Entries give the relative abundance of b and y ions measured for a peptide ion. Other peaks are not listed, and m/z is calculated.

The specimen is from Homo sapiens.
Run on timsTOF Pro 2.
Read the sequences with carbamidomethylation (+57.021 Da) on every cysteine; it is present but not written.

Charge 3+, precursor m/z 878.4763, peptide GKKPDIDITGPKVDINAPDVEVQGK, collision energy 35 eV
659.37 75 y6
871.45 73 y8
881.99 62 b17(2+)
1056.53 17 y10
1102.08 45 b21(2+)
1160.61 42 y22(2+)
1169.62 100 y11
1383.71 18 y13

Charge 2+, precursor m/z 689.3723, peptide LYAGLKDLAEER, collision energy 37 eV
277.15 15 b2
304.16 36 y2
348.19 56 b3
405.21 38 b4
433.20 44 y3
504.24 100 y4
518.30 17 b5
617.33 50 y5
732.35 77 y6
761.42 41 b7
860.45 59 y7
945.54 9 b9
973.53 17 y8
1030.55 32 y9
1074.58 11 b10
1101.59 38 y10
1264.65 18 y11

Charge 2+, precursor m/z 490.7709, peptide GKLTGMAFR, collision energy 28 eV
299.21 33 b3
322.19 10 y2
393.22 21 y3
400.26 26 b4
581.29 100 y5
682.33 57 y6
795.42 70 y7

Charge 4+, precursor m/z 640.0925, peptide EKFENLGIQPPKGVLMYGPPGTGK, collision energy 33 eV
459.26 100 y5
556.31 22 y6
613.33 57 y7
749.91 70 y15(2+)
776.39 52 y8
1059.55 48 b9

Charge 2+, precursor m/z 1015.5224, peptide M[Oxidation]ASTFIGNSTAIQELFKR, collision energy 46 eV
407.16 7 b4
450.28 76 y3
554.23 100 b5
563.37 7 y4
667.31 16 b6
692.41 19 y5
820.47 18 y6
838.38 7 b8
925.41 7 b9
933.55 14 y7
1004.59 25 y8
1026.46 14 b10
1105.64 45 y9
1192.67 47 y10
1210.58 7 b12
1306.71 7 y11
1363.73 45 y12
1467.68 20 b14
1476.82 26 y13
1623.89 38 y14

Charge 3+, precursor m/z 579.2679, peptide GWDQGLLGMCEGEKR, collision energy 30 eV
303.21 60 y2
389.68 69 y6(2+)
483.71 100 y8(2+)
489.28 32 y4
540.25 35 y9(2+)
618.32 59 y5
625.30 27 y11(2+)
778.35 29 y6
966.41 76 y8
1079.50 51 y9
1249.60 45 y11

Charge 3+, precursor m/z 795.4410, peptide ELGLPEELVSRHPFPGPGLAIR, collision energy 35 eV
300.16 15 b3
702.90 33 y13(2+)
729.39 31 b13(2+)
752.43 9 y14(2+)
780.47 41 y8
802.93 43 b14(2+)
808.97 31 y15(2+)
986.54 100 y18(2+)
1071.59 18 y20(2+)
1360.72 20 b12

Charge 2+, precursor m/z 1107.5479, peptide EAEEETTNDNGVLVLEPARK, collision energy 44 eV
471.30 100 y4
600.35 45 y5
713.43 21 y6
812.50 17 y7
1081.67 67 y10
1195.72 21 y11
1289.51 34 b12
1424.79 22 y13
1501.67 43 b14

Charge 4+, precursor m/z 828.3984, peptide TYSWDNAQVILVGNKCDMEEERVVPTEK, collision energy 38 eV
265.12 56 b2
352.15 27 b3
377.20 52 y3
474.26 100 y4
573.32 58 y5
653.26 62 b5
673.83 37 y11(2+)
767.30 22 b6
811.36 33 y13(2+)
828.49 43 y7
838.34 21 b7
925.45 70 b16(2+)
932.43 25 y15(2+)
960.94 84 y16(2+)
1010.48 38 y17(2+)
1048.48 10 b18(2+)
1067.02 31 y18(2+)
1123.56 64 y19(2+)
1173.10 11 y20(2+)
1178.55 34 b10
1237.12 29 y21(2+)
1291.63 11 b11
1329.66 38 y23(2+)
1387.18 23 y24(2+)

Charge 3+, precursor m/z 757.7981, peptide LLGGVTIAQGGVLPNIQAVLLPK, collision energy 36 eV
244.17 25 y2
284.20 19 b3
341.22 31 b4
357.25 14 y3
384.75 13 y7(2+)
440.29 22 b5
441.29 17 y8(2+)
470.33 15 y4
498.32 5 y9(2+)
541.33 16 b6
546.84 54 y10(2+)
569.40 21 y5
603.38 33 y11(2+)
640.44 20 y6
654.42 35 b7
725.46 8 b8
768.50 35 y7
853.51 22 b9
881.58 10 y8
910.54 20 b10
967.56 27 b11
995.62 21 y9
1066.63 25 b12
1092.68 100 y10
1179.71 11 b13
1205.76 20 y11
1361.85 4 y13
1418.87 14 y14

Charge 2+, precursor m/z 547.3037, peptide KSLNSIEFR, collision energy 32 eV
564.31 100 y4
651.35 59 y5
765.39 62 y6
772.42 62 b7
878.47 59 y7
919.49 58 b8
965.51 61 y8